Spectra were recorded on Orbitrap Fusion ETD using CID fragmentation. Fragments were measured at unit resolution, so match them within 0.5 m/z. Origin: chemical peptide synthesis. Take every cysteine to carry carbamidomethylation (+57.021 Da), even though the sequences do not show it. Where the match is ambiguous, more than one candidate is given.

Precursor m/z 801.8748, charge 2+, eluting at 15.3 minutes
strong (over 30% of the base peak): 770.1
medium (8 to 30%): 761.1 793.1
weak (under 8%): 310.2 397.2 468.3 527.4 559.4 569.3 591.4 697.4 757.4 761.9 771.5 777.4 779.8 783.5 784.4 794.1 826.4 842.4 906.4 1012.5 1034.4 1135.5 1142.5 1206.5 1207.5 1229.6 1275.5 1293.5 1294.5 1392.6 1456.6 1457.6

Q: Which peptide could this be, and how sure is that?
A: RSM[Oxidation]TVGEEQTASYK
Confidence: 0.99

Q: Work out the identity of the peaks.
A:
ion	m/z
y3	397.2
y5	569.3
y6	697.4
b7	777.4
prec-H2O++	793.1
b8	906.4
b9	1034.4
b10	1135.5
b11	1206.5
b11 13C	1207.5
b12-H2O	1275.5
b12	1293.5
b12 13C	1294.5
b13	1456.6
b13 13C	1457.6

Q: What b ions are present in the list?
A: b7, b8, b9, b10, b11, b12 and b13.

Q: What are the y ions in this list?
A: y3, y5 and y6.

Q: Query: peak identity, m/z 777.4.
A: m/z 777.4 = b7; the first 7 residues (RSMTVGE), charge 1+.